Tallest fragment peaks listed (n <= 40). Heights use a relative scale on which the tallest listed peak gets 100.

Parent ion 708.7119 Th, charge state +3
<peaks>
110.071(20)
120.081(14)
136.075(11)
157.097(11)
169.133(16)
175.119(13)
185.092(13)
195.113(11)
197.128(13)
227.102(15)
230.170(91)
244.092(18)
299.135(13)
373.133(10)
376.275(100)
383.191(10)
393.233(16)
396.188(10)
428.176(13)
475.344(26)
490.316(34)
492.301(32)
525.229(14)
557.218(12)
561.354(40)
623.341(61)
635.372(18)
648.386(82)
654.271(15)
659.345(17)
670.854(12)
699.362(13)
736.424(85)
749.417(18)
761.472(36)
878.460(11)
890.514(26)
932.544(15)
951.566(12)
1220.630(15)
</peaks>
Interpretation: [+229.1629]-YVMLPVADQENC[+57.0215]VK[+229.1629], very strong
Modifications: a TMT 6/10/11-plex tag on the N-terminus, carbamidomethylation on C12 and a TMT 6/10/11-plex tag on K14
Elemental formula: C88[13C]8H156N20[15N]2O27S2
Share of listed intensity explained: 50%
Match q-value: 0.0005
Fragment ions:
136.08  immonium Y
230.17  tag ion
373.13  internal DQE
376.28  y1
383.19  internal PVAD
393.23  b1
475.34  y2
492.30  b2
623.34  b3
635.37  y3
736.42  b4
749.42  y4
878.46  y5
932.54  b6

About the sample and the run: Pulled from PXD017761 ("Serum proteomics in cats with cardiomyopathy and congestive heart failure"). Taxonomy: Felis catus. The study looks for serum protein biomarkers of feline primary cardiomyopathy with congestive heart failure. Serum from cats with cardiomyopathy and congestive heart failure, cats with asymptomatic cardiomyopathy and healthy cats was compared by TMT-based quantitative proteomics. Each run is a TMT sixplex pool of five samples plus a pooled internal standard. Sample details: material: serum. The proteins had been digested by trypsin. Run on Q Exactive.